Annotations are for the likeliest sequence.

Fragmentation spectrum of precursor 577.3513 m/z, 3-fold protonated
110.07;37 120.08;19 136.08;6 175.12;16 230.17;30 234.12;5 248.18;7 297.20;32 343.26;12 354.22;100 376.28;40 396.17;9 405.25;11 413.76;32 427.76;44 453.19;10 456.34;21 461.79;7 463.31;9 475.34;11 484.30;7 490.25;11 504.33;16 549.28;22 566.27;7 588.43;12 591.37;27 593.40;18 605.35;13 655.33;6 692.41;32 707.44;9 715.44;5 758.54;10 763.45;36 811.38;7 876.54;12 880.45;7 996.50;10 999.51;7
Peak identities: 376.28 y(1) +K(tmt); 504.33 y(2) +Q; 591.37 y(3) +S; 692.41 y(4) +T; 763.45 y(5) +A; 876.54 y(6) +L; 343.26 b(1) +(tmt)-L; 456.34 b(2) +L; 593.40 b(3) +H; 297.20 b(3)++; 707.44 b(4) +N; 354.22 b(4)++; 427.76 b(5)++ +F; 484.30 b(6)++ +L; 605.35 b(9)-NH3++; 110.07 imm(H); 120.08 imm(F); 230.17 cleaved tag
Putative peptide: (tmt)-LLHNFLATSQK(tmt) [very high]
Mods: a TMT 6/10/11-plex tag on the N-terminus and a TMT 6/10/11-plex tag on K11
Molecular formula: C74[13C]8H134N18[15N]2O20
Explained intensity: 69%
Bonds covered: 10 of 10
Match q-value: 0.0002
From protein: Acyl-CoA thioesterase 9 (Acot9, F7ETS0)
Location: 65-75
Organism: Rattus norvegicus
Neutral mass: 1729.032 Da
Order not fixed by the main ion series: none

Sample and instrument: Sample from Rattus norvegicus. Conditions of this sample: material: adenohypophysis; multiplexed conditions: negative control and GnRH (gonadorelin) treated. Enzyme used for proteolysis: trypsin. Instrument and fragmentation method: Q Exactive HF, HCD.